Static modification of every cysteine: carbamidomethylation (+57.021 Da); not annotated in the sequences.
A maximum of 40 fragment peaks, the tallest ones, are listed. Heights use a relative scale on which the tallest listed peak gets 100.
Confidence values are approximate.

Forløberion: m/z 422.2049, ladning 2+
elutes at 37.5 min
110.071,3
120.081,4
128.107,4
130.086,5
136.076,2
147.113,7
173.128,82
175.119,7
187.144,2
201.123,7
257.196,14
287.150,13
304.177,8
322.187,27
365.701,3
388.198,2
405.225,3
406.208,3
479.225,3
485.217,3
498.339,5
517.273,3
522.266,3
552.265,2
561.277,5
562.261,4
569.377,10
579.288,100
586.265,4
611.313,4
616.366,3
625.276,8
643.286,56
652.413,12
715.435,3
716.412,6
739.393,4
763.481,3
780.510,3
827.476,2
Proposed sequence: SIGTM(ox)YR
Estimated confidence: 98%
PTMs: oxidation on M5
Chemical formula: C35H58N10O12S
Theoretical neutral mass: 842.3956 Da
Intensity explained: 61%
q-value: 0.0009
Ion assignments:
ion	m/z
y_5-CH4SO	579.29
a_2	173.13
y_5	643.29
y_5-H2O	625.28
y_1	175.12
b_2	201.12
y_4	586.27
y_4-CH4SO	522.27
y_3	485.22
immonium Y	136.08

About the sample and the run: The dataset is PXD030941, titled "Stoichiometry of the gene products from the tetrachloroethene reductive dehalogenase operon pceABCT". Digested with trypsin. Data acquired on Orbitrap Exploris 480.